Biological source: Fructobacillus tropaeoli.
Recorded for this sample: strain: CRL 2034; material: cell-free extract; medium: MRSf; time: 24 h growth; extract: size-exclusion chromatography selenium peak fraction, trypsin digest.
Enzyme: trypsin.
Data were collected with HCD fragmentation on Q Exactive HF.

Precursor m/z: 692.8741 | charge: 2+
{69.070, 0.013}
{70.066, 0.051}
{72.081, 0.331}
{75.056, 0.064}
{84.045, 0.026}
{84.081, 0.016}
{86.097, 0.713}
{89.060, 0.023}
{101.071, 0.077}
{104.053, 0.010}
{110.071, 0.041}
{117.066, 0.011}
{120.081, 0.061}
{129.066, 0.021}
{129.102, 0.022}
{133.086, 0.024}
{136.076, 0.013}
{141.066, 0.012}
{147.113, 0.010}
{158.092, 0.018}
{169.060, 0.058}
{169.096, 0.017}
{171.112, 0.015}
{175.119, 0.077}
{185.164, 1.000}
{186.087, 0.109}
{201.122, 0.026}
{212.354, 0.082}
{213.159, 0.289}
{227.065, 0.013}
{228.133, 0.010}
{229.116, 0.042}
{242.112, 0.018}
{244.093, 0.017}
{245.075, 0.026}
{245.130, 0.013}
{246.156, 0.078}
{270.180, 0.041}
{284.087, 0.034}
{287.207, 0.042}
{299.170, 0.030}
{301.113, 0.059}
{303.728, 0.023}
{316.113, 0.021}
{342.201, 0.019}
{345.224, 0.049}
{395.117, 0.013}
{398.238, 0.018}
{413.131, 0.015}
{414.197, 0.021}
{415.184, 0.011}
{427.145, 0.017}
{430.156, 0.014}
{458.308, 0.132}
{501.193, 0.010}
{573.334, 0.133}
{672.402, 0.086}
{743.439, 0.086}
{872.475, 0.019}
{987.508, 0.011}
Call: VIGQDEAVDLVAR (prob. 0.99)
Formula: C59H101N17O21 | Theoretical neutral mass: 1383.7358 Da | Mass error: -1.5 ppm | Bond coverage: 11 of 12 | Precursor neutral mass: 1383.734 Da | Residues the ladder does not order: V1-I2
Peak annotations: a2 = 185.164; imm. L/I = 86.097; imm. V = 72.081; b2 = 213.159; y5 = 573.334; y4 = 458.308; internal GQ = 186.087; y7 = 743.439; y6 = 672.402; y2 = 246.156; y1 = 175.119; imm. Q = 101.071; internal GQD = 301.113; y3 = 345.224; internal DL = 229.116; b3 = 270.180; internal IGQ = 299.170; internal DL-CO = 201.122; imm. E-H2O = 84.045; internal DE = 245.075; internal DEA = 316.113; internal IGQD = 414.197; y8 = 872.475; b4 = 398.238; y1-NH3 = 158.092; internal QD = 244.093; internal IG = 171.112; internal GQDE = 430.156; internal DE-H2O = 227.065; y9 = 987.508; internal DEAV = 415.184